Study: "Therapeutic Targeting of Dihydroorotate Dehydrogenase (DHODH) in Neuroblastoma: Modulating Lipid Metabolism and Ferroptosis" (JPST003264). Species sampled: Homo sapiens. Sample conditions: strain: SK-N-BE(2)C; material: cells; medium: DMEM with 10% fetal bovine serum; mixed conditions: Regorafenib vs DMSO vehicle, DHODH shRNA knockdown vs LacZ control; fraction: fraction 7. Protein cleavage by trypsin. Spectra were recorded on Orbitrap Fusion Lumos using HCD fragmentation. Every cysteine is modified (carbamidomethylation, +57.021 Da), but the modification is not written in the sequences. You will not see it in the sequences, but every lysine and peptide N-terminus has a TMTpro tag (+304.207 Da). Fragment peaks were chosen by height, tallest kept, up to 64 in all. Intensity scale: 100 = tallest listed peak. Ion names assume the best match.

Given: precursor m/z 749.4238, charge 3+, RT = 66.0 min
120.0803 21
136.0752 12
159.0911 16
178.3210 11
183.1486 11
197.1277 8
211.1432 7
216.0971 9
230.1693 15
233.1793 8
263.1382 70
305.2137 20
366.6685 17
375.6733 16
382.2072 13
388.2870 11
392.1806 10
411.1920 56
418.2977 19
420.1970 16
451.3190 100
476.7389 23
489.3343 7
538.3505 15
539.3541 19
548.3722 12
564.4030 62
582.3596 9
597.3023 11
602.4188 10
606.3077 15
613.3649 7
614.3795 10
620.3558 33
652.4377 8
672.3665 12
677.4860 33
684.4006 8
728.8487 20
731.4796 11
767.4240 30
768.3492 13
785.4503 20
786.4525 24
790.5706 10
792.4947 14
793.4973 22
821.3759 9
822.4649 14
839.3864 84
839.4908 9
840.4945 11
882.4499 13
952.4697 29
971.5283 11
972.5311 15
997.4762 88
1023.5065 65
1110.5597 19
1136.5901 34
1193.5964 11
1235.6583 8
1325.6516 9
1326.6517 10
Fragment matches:
120.0803,imm F
305.2137,tag ion
418.2977,b1
451.3190,y1
564.4030,y2
620.3558,b3
677.4860,y3
767.4240,b4
790.5706,y4
882.4499,b5
997.4762,b6
1110.5597,b7
1193.5964,b8-H2O
1325.6516,b9
1326.6517,b9 13C
ID: LSDFN[Deamidated]DITNMLLLK
Chance of being right: 99%
Mass error: -1.3 ppm; Intensity explained: 35%; Bonds covered: 11 of 13; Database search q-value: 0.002; Species: Homo sapiens; Stretches of unproven order: S2-D3, T8-N9